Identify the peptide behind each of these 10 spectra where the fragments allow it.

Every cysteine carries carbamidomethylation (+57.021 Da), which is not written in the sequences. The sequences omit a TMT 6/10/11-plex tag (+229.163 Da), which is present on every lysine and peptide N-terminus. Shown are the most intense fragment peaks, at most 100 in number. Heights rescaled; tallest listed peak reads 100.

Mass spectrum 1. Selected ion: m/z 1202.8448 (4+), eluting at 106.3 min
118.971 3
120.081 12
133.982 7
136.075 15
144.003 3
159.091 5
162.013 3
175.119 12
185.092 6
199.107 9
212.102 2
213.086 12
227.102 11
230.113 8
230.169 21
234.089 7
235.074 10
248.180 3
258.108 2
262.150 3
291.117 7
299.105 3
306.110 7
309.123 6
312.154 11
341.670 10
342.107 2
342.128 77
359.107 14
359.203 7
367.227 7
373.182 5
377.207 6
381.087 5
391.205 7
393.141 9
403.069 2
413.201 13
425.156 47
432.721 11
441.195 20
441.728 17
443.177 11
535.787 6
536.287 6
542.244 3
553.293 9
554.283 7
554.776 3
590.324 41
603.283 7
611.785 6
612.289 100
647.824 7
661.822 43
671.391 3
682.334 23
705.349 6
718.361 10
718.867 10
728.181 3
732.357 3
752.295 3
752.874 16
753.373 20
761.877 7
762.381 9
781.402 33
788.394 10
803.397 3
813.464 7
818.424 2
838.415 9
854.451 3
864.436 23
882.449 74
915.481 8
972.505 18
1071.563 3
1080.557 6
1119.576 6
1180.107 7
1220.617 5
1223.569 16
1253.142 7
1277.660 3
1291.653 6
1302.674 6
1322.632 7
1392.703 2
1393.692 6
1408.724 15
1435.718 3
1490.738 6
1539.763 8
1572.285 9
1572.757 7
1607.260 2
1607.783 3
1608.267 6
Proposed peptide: HGEEVTPEDVLSAAM(+15.99)YPDVFAQFKDFTSTFGPLDSLNTR picked at isotope +2 (good)
Modified residues: oxidation on M15; Calculated mass: 4805.3576 Da; Protein: Pyruvate carboxylase (Pcx, Q3UFS6)
Marked peaks:
b9(2+): 612.289
internal PED: 342.128
b6: 882.449
b10(2+): 661.822
y5: 590.324
b5: 781.402
b4: 682.334
b6-H2O: 864.436
cleaved tag: 230.169
internal PEDV: 441.195
b12-H2O(2+) iso1: 753.373
y9: 972.505
b6(2+): 441.728
b12-H2O(2+): 752.874
b9: 1223.569
Y immonium: 136.075
internal PLDS: 413.201
internal PD: 213.086
F immonium: 120.081
y1: 175.119
internal TPED: 443.177
internal PE: 227.102
internal PDV: 312.154
b6-H2O(2+): 432.721
b4(2+): 341.670
b11(2+) iso1: 718.867
b13-H2O(2+): 788.394
b11(2+): 718.361
b3: 553.293
internal TP: 199.107
b12(2+) iso1: 762.381
y8: 915.481
internal SAA: 230.113
b12(2+): 761.877
b5(2+): 391.205
b1: 367.227
internal PEDVL: 554.283
b10: 1322.632
b9-H2O(2+): 603.283
y10: 1119.576
y6: 705.349
internal PD-CO: 185.092
y3-NH3: 373.182
y11: 1220.617
b11: 1435.718
b8(2+): 554.776
a6: 854.451
internal SAA-H2O: 212.102

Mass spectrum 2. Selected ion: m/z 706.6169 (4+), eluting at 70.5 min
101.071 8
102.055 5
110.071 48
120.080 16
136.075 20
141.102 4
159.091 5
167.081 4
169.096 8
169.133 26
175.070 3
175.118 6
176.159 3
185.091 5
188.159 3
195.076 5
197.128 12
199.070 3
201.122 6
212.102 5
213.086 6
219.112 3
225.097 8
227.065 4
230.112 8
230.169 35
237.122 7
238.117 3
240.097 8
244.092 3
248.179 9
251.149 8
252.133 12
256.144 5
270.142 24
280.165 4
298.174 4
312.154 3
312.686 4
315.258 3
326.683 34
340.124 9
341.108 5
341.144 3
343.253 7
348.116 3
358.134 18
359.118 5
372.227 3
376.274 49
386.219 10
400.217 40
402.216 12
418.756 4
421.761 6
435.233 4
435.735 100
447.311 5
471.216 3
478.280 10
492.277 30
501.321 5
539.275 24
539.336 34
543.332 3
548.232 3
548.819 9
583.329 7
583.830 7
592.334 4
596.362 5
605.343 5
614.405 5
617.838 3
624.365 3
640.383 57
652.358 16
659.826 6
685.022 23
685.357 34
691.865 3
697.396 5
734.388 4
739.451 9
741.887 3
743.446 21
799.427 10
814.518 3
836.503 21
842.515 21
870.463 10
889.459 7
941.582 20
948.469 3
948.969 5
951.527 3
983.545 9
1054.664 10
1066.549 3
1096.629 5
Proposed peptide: GDHLFALLSSETQQDDPVTYK picked at isotope +1 (good)
Modified residues: only the fixed ones; Calculated mass: 2821.4540 Da; Protein: Putative helicase MOV-10 (Mov10, P23249)
Marked peaks:
b6(2+): 435.735
y3: 640.383
y1: 376.274
H immonium: 110.071
b5(2+): 400.217
cleaved tag: 230.169
b4(2+): 326.683
y2: 539.336
b7(2+): 492.277
internal PV-CO: 169.133
b3(2+): 270.142
b3: 539.275
y5: 836.503
Y immonium: 136.075
F immonium: 120.080
b4: 652.358
b2: 402.216
internal PV: 197.128
b5: 799.427
b6: 870.463
b7: 983.545
y4: 739.451
b8(2+): 548.819
internal TQ: 230.112
internal HL: 251.149
Q immonium: 101.071
b9-H2O(2+) iso1: 583.830
b9-H2O(2+): 583.329
internal LS: 201.122
internal DP: 213.086
E immonium: 102.055
internal TQ-H2O: 212.102
internal DP-CO: 185.091
internal QDD: 359.118
b8: 1096.629
internal PVT: 298.174
y5(2+): 418.756
b9(2+): 592.334
internal PVT-H2O: 280.165
internal QD: 244.092
a4: 624.365
internal SS: 175.070
b12-H2O(2+): 741.887
y7: 1066.549
y6: 951.527
internal DPV: 312.154
internal FA: 219.112

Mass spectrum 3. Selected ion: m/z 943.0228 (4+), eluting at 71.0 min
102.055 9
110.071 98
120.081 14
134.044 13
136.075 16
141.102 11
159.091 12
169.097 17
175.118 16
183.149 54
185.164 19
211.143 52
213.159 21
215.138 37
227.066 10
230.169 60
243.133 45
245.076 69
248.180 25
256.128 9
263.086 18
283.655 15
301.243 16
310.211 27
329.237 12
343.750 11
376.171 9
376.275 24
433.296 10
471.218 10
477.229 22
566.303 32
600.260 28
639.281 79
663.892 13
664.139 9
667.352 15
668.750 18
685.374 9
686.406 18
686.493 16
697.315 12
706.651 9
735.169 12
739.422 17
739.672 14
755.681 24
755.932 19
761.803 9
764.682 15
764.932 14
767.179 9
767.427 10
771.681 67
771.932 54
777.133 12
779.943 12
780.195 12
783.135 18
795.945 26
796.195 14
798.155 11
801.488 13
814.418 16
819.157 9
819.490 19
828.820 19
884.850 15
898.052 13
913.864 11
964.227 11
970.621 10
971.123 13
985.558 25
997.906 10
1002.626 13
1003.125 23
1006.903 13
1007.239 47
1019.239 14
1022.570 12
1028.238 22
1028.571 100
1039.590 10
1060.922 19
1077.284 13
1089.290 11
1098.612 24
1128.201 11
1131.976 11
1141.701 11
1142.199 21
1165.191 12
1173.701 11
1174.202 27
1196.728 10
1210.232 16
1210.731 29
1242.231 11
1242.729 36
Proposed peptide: VKPTLM(+15.99)TVRPPVPLPASSHPASTNEPIVLED picked at isotope +2 (fair); alternatively VKPTLM(+15.99)TVRPPVPLPASSHPASTN(+0.98)EPIVLED picked at isotope +1 (speculative)
The extra dalton could be deamidation or an isotope peak.
Protein: Metastasis-associated protein MTA2 (Mta2, Q9R190)
Marked peaks (first sequence):
b25(3+) iso1: 1028.571
H immonium: 110.071
y2-H2O: 245.076
cleaved tag: 230.169
b19(2+) iso1: 1242.729
b18(2+) iso1: 1174.202
b14(2+) iso1: 1003.125
b25(3+): 1028.238
b14(3+): 668.750
y2: 263.086
a1: 301.243
b2: 686.493
y7: 814.418
b14(2+): 1002.626
y1: 134.044
b18-NH3(2+): 1165.191
b1: 329.237
b18(2+): 1173.701
b19(2+): 1242.231
b2(2+): 343.750
y6: 685.374
E immonium: 102.055
y3: 376.171

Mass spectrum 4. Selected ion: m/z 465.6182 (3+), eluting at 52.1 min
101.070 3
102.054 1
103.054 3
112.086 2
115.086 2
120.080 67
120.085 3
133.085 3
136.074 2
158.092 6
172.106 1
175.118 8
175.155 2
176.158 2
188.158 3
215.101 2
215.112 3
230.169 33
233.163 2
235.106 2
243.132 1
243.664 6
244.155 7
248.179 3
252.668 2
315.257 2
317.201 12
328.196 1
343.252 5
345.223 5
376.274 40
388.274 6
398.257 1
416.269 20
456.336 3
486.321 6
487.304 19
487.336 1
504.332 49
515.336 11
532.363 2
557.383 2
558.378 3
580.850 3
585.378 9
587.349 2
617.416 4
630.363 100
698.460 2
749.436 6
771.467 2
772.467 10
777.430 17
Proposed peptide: SVVDFIQK picked at isotope +1 (firm)
Modified residues: only the fixed ones; Calculated mass: 1392.8382 Da; Protein: Carboxypeptidase A4 (Cpa4, Q6P8K8)
Marked peaks:
b4: 630.363
F immonium: 120.080
y2: 504.332
y1: 376.274
cleaved tag: 230.169
b2: 416.269
y2-NH3: 487.304
b5: 777.430
b1: 317.201
b3: 515.336
y2-NH3(2+): 244.155
a2: 388.274
y2-H2O: 486.321
a5: 749.436
y3: 617.416
Q immonium: 101.070
y2(2+): 252.668
internal VD: 215.101
b2-H2O: 398.257

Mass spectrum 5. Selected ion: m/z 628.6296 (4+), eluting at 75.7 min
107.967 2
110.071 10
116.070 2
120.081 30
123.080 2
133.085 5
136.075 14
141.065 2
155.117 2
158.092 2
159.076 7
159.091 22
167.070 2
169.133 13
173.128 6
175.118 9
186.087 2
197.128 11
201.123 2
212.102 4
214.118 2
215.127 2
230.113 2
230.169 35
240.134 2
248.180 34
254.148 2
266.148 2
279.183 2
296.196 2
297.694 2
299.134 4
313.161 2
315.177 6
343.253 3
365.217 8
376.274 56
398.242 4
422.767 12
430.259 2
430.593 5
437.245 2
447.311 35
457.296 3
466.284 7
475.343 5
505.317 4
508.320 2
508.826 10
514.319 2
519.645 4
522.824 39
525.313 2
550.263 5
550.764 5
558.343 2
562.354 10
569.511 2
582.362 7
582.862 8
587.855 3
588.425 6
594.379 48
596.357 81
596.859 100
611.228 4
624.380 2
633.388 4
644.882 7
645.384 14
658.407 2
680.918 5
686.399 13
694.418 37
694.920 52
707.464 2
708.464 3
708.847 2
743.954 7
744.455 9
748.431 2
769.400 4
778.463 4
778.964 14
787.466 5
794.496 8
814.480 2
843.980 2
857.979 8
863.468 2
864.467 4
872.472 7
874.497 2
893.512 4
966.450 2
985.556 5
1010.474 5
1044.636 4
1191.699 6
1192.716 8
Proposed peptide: AKADSLFPVVSAASIFAK picked at isotope +2 (firm)
Modified residues: only the fixed ones; Calculated mass: 2508.4924 Da; Protein: Ribonuclease H2 subunit A (Rnaseh2a, Q9CWY8)
Marked peaks:
b7(2+) iso1: 596.859
b7(2+): 596.357
y1: 376.274
b9(2+) iso1: 694.920
y3: 594.379
b6(2+): 522.824
b9(2+): 694.418
cleaved tag: 230.169
y2: 447.311
F immonium: 120.081
b8(2+) iso1: 645.384
b11-NH3(2+): 778.964
internal PV-CO: 169.133
b4(2+): 422.767
internal PV: 197.128
b10(2+) iso1: 744.455
y5: 794.496
b5(2+): 466.284
b8(2+): 644.882
internal SA: 159.076
b10(2+): 743.954
internal SL-CO: 173.128
b7: 1191.699
b11(2+): 787.466
internal SAA-H2O: 212.102
b11-H2O(2+): 778.463
b6: 1044.636
b14-NH3(2+): 893.512
y4 iso1: 708.464
internal SAA: 230.113
y4: 707.464
internal SL: 201.123
b12-NH3(2+): 814.480
internal SA-H2O: 141.065
internal PVV: 296.196
y3(2+): 297.694

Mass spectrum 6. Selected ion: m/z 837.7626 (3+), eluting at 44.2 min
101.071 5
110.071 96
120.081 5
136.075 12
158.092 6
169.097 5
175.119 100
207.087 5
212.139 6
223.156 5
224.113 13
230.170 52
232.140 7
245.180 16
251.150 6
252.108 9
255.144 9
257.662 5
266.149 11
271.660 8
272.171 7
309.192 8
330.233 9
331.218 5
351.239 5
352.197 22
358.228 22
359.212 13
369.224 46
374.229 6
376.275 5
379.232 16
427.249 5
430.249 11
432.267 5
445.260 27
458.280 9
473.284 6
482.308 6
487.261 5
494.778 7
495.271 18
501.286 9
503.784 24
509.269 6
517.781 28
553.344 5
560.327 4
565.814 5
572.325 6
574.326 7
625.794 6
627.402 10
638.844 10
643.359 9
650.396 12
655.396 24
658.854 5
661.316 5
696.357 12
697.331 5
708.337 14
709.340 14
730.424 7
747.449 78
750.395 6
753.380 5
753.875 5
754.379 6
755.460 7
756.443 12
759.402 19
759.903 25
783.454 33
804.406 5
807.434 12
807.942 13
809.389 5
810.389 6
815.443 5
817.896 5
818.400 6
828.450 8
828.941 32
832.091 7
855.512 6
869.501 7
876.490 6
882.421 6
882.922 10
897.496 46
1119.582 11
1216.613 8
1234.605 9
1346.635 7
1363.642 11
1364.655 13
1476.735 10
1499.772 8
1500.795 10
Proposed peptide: QSPLQNHLEDNEEPPALPPR picked at isotope +1 (firm)
Modified residues: only the fixed ones; Calculated mass: 2509.2764 Da; Protein: Hematopoietic lineage cell-specific protein (Hcls1, P49710)
Marked peaks:
y1: 175.119
H immonium: 110.071
y7: 747.449
cleaved tag: 230.170
b6: 897.496
y3: 369.224
b5: 783.454
b7(2+): 517.781
b2: 445.260
b4: 655.396
y3-NH3: 352.197
b1: 358.228
internal PPAL: 379.232
y12 iso1: 1364.655
internal NH-CO: 224.113
y6: 650.396
b10(2+): 696.357
internal PPA: 266.149
y10: 1119.582
y12: 1363.642
b9(2+): 638.844
b13(2+) iso1: 882.922
a4: 627.402
y13: 1476.735
y2-NH3: 255.144
a1: 330.233
y11: 1234.605
internal NH: 252.108
a5: 755.460
y2: 272.171
a6: 869.501
b8(2+): 574.326
y7-NH3: 730.424
b12(2+) iso1: 818.400
b7-NH3(2+): 509.269
y8: 876.490
internal HL: 251.150
y1-NH3: 158.092
y7(2+): 374.229
b11(2+) iso2: 754.379
b13(2+): 882.421
y4: 482.308
b11(2+) iso1: 753.875
b2-H2O: 427.249
Q immonium: 101.071
b12-NH3(2+): 809.389
b12(2+): 817.896
internal HL-CO: 223.156
b11(2+): 753.380
internal PA: 169.097
b8-NH3(2+): 565.814
y5: 553.344

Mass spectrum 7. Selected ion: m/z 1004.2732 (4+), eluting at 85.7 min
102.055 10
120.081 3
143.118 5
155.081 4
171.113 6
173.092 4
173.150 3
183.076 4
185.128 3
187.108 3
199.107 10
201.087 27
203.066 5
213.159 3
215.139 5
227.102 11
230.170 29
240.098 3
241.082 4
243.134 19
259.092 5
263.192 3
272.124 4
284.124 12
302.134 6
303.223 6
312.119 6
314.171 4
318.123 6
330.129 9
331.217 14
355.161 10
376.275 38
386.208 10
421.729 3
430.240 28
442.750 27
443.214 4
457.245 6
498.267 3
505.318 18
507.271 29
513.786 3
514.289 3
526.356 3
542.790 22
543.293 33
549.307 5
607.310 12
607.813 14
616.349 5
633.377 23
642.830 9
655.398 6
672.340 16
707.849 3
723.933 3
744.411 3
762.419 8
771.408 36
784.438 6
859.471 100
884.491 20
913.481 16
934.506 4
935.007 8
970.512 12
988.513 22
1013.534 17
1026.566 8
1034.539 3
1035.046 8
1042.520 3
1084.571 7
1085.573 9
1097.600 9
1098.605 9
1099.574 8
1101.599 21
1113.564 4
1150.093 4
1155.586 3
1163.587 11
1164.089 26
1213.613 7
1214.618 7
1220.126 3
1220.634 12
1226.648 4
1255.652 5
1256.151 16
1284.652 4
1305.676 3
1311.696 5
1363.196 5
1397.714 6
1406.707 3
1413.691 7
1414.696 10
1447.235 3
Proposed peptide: TPDEVLEAEAEPKAEEELAVDSVLEPEQEK picked at isotope +3 (firm)
Modified residues: only the fixed ones; Calculated mass: 4010.0716 Da; Protein: Eukaryotic translation initiation factor 4 gamma 3 (Eif4g3, Q80XI3)
Marked peaks:
y5: 859.471
y1: 376.275
b5: 771.408
b3: 543.293
cleaved tag: 230.170
y5(2+): 430.240
internal EA: 201.087
b17(2+) iso1: 1164.089
y3: 633.377
y6: 988.513
y7-NH3(2+): 542.790
y7: 1101.599
b6: 884.491
internal LE: 243.134
y2: 505.318
b7: 1013.534
internal PKAEEE: 913.481
b19(2+) iso1: 1256.151
b4: 672.340
b1: 331.217
internal VDS-H2O: 284.124
b18(2+) iso1: 1220.634
y6-H2O: 970.512
internal EP: 227.102
b17(2+): 1163.587
internal EP-CO: 199.107
internal PEQ: 355.161
E immonium: 102.055
b11 iso1: 1414.696
internal EAE: 330.129
b8 iso1: 1085.573
y4: 762.419
b13(2+) iso1: 935.007
b15(2+) iso1: 1035.046
b9 iso1: 1214.618
b8: 1084.571
b11: 1413.691
b9: 1213.613
internal PKAEE: 784.438
internal VDS: 302.134
internal EAE-H2O: 312.119
internal AV: 171.113
a1: 303.223
internal AEPK: 655.398
internal DS: 203.066
internal AV-CO: 143.118
internal EE: 259.092
y3-NH3: 616.349
internal LE-CO: 215.139
b19(2+): 1255.652
b10: 1284.652
internal AEA: 272.124
internal LEAE: 443.214
internal LEA: 314.171
internal EA-H2O: 183.076
internal EA-CO: 173.092
internal EE-H2O: 241.082
b13(2+): 934.506
internal VL: 213.159
b15(2+): 1034.539
internal LA: 185.128
internal SV: 187.108
b23-NH3(2+): 1447.235
b18(2+): 1220.126
y4-H2O: 744.411
y5-NH3(2+): 421.729
internal PKA: 526.356

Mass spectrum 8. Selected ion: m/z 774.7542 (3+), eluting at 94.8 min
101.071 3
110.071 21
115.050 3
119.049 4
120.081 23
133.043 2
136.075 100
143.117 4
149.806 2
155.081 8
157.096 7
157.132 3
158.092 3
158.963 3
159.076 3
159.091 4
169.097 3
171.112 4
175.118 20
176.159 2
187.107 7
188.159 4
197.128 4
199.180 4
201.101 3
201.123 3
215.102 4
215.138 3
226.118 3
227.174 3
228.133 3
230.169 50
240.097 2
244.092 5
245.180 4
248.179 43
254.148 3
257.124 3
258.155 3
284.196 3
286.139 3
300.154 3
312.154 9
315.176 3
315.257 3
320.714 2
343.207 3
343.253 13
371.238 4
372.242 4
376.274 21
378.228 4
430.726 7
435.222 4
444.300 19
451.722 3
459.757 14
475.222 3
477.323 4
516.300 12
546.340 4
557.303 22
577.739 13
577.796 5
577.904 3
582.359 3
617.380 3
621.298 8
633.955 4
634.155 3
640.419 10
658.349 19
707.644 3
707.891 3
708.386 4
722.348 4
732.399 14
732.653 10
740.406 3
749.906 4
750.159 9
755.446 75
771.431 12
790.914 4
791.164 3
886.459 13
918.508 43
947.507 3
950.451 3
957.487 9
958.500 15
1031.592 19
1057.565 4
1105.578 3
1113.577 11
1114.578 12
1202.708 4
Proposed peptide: LTPVDYLLGVADLTGELM(+15.99)R picked at isotope +1 (firm)
Modified residues: oxidation on M18; Calculated mass: 2320.2551 Da; Protein: Translin-associated protein X (Tsnax, Q9QZE7)
Marked peaks:
Y immonium: 136.075
b5: 755.446
cleaved tag: 230.169
b6: 918.508
y5-CH4SO: 557.303
y1: 175.118
b2: 444.300
y6-CH4SO: 658.349
b7: 1031.592
y8-CH4SO: 886.459
b1: 343.253
y7-CH4SO: 771.431
y11-CH4SO iso1: 1114.578
y11-CH4SO: 1113.577
b4: 640.419
internal PVD: 312.154
y5: 621.298
y3-CH4SO: 371.238
y6: 722.348
internal VAD: 286.139
internal ADL: 300.154
y1-NH3: 158.092
y8: 950.451
a1: 315.257
internal GVA: 228.133
internal LLG: 284.196
y2-CH4SO: 258.155

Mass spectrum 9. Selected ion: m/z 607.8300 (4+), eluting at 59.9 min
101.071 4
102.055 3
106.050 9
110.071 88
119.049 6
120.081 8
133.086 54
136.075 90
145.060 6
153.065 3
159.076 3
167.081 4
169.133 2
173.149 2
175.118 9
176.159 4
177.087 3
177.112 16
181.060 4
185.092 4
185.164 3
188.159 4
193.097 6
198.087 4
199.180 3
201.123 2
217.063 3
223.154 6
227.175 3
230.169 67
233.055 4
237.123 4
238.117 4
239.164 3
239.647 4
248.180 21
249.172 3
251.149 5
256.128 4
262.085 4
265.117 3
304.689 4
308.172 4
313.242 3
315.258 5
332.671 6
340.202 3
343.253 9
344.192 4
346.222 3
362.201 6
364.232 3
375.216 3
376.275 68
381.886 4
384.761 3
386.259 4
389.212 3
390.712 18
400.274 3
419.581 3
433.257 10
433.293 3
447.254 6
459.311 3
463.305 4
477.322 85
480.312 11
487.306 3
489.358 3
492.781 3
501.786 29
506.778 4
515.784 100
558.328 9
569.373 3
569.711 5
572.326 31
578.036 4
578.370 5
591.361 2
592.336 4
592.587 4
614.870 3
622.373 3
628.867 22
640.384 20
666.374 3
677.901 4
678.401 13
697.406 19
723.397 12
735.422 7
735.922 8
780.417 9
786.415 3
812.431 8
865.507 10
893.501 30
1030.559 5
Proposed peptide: IHQDGIHILVNM(+15.99)N(+0.98)GYTK (good)
Modified residues: oxidation on M12 and deamidation on N13; Calculated mass: 2427.2986 Da; Protein: UDP-N-acetylglucosamine--peptide N-acetylglucosaminyltransferase 110 kDa subunit (Ogt, Q8CGY8)
Marked peaks:
b7(2+): 515.784
Y immonium: 136.075
H immonium: 110.071
y2: 477.322
y1: 376.275
cleaved tag: 230.169
b8(2+): 572.326
b6: 893.501
b9(2+): 628.867
y3: 640.384
y4: 697.406
b5(2+): 390.712
b10(2+): 678.401
b4: 723.397
b2: 480.312
a6: 865.507
b5: 780.417
b1: 343.253
y5: 812.431
b11(2+) iso1: 735.922
b11(2+): 735.422
internal IH-CO: 223.154
b6(2+): 447.254
b4(2+): 362.201
internal IH: 251.149
b7: 1030.559
a1: 315.258
b7-H2O(2+): 506.778
Q immonium: 101.071
b8(3+): 381.886
internal GIH: 308.172
b3(2+): 304.689
b7(3+): 344.192
internal YT-CO: 237.123
internal NM(+15.99): 262.085
y2-H2O: 459.311
b9(3+): 419.581
y2(2+): 239.164
y4-H2O(2+): 340.202
internal IL-CO: 199.180
internal IL: 227.175
internal YT: 265.117
internal IHI: 364.232
y3-H2O: 622.373

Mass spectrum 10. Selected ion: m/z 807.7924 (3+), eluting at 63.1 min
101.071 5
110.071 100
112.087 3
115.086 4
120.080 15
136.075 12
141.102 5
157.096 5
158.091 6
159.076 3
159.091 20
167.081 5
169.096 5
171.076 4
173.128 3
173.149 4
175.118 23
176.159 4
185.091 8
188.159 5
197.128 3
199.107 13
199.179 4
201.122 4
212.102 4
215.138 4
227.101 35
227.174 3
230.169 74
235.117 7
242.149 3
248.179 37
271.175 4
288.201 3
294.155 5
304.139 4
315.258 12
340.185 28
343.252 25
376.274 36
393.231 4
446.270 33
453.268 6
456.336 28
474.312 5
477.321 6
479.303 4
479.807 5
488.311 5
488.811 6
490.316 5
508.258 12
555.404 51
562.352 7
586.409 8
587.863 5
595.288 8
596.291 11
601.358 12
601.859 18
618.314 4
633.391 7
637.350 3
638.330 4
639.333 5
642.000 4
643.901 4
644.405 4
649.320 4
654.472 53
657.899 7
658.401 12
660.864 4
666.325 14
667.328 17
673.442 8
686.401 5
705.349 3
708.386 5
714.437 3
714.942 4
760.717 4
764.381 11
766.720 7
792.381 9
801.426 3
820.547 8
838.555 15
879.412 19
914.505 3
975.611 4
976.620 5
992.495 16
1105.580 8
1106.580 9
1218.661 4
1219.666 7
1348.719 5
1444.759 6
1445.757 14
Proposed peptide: ILVVPSHPELLLSSSGDGTLR picked at isotope +2 (firm)
Modified residues: only the fixed ones; Calculated mass: 2418.3685 Da; Protein: tRNA (guanine-N(7)-)-methyltransferase non-catalytic subunit WDR4 (Wdr4, Q9EP82)
Marked peaks:
H immonium: 110.071
cleaved tag: 230.169
b4: 654.472
b3: 555.404
internal PE: 227.101
y4: 446.270
internal PEL: 340.185
b2: 456.336
b1: 343.252
y1: 175.118
y9: 879.412
b9(2+) iso1: 601.859
y10: 992.495
b6: 838.555
y14 iso1: 1445.757
internal PE-CO: 199.107
b9(2+): 601.358
b10(2+) iso1: 658.401
a1: 315.258
y11 iso1: 1106.580
y8: 792.381
y11: 1105.580
b6-H2O: 820.547
internal PS: 185.091
y12 iso1: 1219.666
internal HP: 235.117
b10(2+): 657.899
y1-NH3: 158.091
y14: 1444.759
b7(2+) iso1: 488.811
internal PELL: 453.268
internal PS-CO: 157.096
b7 iso1: 976.620
b7(2+): 488.311
internal PS-H2O: 167.081
b7-H2O(2+) iso1: 479.807
b7: 975.611
b11(2+) iso1: 714.942
b7-H2O(2+): 479.303
y2-NH3: 271.175
y12: 1218.661
y6: 618.314
internal LL-CO: 199.179
internal TL: 215.138
internal LS: 201.122
internal VP: 197.128
b11(2+): 714.437
internal GT: 159.076
internal LS-CO: 173.128
internal LL: 227.174
y7: 705.349
R-NH3 immonium: 112.087
y2: 288.201

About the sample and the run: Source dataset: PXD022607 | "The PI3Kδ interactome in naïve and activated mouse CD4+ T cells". The biological material was derived from Mus musculus. Protease: trypsin. Note that the data were acquired on Q Exactive Plus with HCD fragmentation.